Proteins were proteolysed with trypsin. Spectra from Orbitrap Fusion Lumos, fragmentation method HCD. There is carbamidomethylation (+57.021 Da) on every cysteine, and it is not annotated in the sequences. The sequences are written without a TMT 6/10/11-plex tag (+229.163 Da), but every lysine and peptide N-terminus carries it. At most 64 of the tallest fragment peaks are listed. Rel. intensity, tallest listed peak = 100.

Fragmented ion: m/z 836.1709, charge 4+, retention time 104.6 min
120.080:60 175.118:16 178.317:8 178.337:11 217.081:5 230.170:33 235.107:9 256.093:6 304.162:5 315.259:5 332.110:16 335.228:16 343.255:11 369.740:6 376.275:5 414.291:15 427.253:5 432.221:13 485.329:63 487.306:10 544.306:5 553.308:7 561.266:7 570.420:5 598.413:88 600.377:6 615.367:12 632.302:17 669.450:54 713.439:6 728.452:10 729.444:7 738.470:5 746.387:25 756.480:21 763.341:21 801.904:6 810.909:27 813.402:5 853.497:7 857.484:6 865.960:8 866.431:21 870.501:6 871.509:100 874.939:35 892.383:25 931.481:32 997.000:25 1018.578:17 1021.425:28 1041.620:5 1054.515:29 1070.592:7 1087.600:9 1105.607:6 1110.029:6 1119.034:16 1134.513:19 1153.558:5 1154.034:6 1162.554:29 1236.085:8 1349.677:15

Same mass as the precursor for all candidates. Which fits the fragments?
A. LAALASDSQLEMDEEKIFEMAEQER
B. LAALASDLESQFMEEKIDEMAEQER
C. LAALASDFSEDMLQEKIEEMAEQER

Answer: C, LAALASDFSEDMLQEKIEEMAEQER.

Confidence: firm, 99%
Fragment matches: y1 175.118; y2 304.162; y3 432.221; y4 561.266; y5 632.302; y6 763.341; y7 892.383; y8 1021.425; y9 1134.513; y10 2+ 746.387; y11 2+ 810.909; y12 2+ 874.939; y13 2+ 931.481; y14 2+ 997.000; y15 2+ 1054.515; y16 2+ 1119.034; y17 2+ 1162.554; y18 2+ 1236.085; b1 343.255; b2 414.291; b3 485.329; b4 598.413; b5 669.450; b6 756.480; b7 871.509; b8 1018.578; b9 1105.607; b11 1349.677; y11-H2O 2+ 801.904; y12-NH3 2+ 866.431; y16-H2O 2+ 1110.029; y17-NH3 2+ 1154.034; b6-H2O 738.470; b7-H2O 853.497; b9-H2O 1087.600; a1 315.259; a4 570.420; SE internal 217.081; FS internal 235.107; SED internal 332.110; EK internal 487.306; QEK internal 615.367; LQEK internal 728.452; immonium F 120.080; cleaved tag 230.170